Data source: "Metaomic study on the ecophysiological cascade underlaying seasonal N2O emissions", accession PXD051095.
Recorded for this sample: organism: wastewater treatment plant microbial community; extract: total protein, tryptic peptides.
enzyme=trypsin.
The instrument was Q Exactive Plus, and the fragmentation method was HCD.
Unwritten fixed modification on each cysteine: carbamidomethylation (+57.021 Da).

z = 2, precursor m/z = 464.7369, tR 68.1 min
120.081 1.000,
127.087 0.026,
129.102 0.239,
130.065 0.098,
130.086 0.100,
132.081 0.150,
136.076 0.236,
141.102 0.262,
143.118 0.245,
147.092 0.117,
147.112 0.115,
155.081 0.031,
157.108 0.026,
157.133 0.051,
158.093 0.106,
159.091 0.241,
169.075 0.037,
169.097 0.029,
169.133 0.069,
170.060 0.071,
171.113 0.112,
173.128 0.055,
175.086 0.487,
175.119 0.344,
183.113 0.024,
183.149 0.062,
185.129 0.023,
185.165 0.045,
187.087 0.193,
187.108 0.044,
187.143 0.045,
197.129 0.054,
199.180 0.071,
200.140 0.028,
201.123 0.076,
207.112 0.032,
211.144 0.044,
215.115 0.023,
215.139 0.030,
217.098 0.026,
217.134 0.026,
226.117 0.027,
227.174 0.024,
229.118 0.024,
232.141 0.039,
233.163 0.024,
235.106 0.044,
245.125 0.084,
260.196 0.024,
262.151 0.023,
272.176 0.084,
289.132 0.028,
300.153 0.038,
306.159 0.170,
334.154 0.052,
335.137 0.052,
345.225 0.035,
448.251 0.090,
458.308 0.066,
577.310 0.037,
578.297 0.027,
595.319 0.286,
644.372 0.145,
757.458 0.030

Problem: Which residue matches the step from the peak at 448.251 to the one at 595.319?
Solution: The interval measures 147.068 and matches phenylalanine (F), residue mass 147.068.

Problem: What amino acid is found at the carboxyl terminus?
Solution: That is arginine (R).

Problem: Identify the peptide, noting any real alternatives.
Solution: FWFSVSR - very likely, 85%

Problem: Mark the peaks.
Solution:
120.081,imm. F
157.108,y1-H2O+
158.093,y1-NH3+
159.091,imm. W
175.119,y1+
245.125,y2-NH3+
262.151,y2+
306.159,a2+
334.154,b2+
448.251,y4+
577.310,y5-H2O+
578.297,y5-NH3+
595.319,y5+

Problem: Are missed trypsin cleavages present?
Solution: There are none.

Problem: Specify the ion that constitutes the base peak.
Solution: The peak at m/z 120.081 belongs to imm. F, i.e. the immonium ion of phenylalanine.